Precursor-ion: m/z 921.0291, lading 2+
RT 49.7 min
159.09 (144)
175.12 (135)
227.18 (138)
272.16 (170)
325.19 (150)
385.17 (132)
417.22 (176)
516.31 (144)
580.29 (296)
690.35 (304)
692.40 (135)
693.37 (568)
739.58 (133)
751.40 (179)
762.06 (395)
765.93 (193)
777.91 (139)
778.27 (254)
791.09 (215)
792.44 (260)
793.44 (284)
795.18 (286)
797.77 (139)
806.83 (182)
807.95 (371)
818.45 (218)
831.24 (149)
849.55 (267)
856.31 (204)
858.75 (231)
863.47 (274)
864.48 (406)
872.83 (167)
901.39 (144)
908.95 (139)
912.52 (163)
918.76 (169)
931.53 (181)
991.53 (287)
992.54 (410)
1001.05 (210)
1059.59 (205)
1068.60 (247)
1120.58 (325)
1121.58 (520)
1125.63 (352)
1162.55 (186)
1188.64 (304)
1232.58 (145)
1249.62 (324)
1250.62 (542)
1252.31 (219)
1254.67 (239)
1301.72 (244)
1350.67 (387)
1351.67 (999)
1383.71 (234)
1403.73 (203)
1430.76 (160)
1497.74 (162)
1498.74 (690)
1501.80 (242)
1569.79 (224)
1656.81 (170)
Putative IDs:
- ILLAELEQLKGQGK(cm)SR (70%)
Measured neutral mass: 1840.044 Da
Assignments: {"y1": 175.12, "b2": 227.18, "y6": 690.35, "y13++": 751.40, "y14++": 807.95, "y7": 818.45, "y15++": 864.48, "precursor-NH3++": 912.52, "y8": 931.53, "y9": 1059.59, "y10": 1188.64, "y11": 1301.72, "y12": 1430.76, "y13": 1501.80}

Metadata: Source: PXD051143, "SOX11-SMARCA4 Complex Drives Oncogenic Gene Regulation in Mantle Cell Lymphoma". This one is from Homo sapiens. The sample: strain: JVM2; material: nuclear protein extract; genotype: BioID2 only (control); treatment: doxycycline 0.1 ug/mL and biotin 50 uM; time: 24 h; extract: streptavidin pull-down of biotinylated proteins. Protein cleavage by trypsin. Instrument = Orbitrap Fusion Lumos; fragmentation = HCD.